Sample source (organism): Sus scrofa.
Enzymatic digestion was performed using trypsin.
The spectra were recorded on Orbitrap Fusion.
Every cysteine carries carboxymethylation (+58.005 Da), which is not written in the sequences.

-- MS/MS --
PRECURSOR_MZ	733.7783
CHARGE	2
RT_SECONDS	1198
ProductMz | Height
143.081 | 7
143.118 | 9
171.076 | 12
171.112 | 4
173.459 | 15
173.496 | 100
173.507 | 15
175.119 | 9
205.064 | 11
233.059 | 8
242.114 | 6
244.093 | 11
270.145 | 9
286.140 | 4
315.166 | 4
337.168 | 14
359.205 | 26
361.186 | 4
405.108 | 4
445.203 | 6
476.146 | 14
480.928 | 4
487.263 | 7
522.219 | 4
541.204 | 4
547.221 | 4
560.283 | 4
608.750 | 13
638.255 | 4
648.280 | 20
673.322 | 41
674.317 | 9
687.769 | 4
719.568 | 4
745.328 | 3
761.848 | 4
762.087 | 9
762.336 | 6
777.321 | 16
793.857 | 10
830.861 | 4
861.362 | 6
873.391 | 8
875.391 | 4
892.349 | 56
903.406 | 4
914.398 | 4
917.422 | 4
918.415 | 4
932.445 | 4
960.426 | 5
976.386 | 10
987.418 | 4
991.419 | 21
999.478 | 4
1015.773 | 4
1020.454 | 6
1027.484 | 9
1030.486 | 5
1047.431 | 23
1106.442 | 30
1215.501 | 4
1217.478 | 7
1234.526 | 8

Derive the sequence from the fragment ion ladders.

The precursor ion (m/z 733.7783, charge 2+) has a neutral mass of 1465.542 Da.

y series read C-terminus first; origin at water plus a proton (19.018):
y1 175.119: +156.101 = R
y3 359.205: +184.086 = tentatively P + S, order unknown
y4 487.263: +128.058 = Q
y5 648.280: +161.017 = C(+58.01)
y6 777.321: +129.041 = E
y7 892.349: +115.028 = D
y8 991.419: +99.070 = V
y9 1106.442: +115.023 = D
Gap between the last y ion and the whole peptide (MH+): 360.11 = unidentified residues

In the b series, reading runs from the N-terminus and begins at a proton (1.007):
b2 233.059: +232.052 = tentatively A + C(+58.01), order unknown
b4 476.146: +243.087 = tentatively D + Q, or E + N, or G + W, order unknown

Joining the ladders at b 233.059 and y 1106.442: 128.06 = Q

Together the steps give [232.052]QDVDECQ[184.086]R, with each open stretch written as its mass.

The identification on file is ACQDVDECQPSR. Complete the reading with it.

AC(cm) weighs 232.052, for the gap of 232.052.
PS weighs 184.085, for the gap of 184.086.
Total: 1465.545 Da calculated, 1465.542 Da from the precursor.

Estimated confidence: confident
Matched peaks: y1 (175.119); a2 (205.064); b2 (233.059); y3 (359.205); internal-CQD (405.108); b4 (476.146); y4 (487.263); y10-H2O++ (608.750); y5 (648.280); y6 (777.321); y7 (892.349); y8 (991.419); y9 (1106.442); y10-NH3 (1217.478)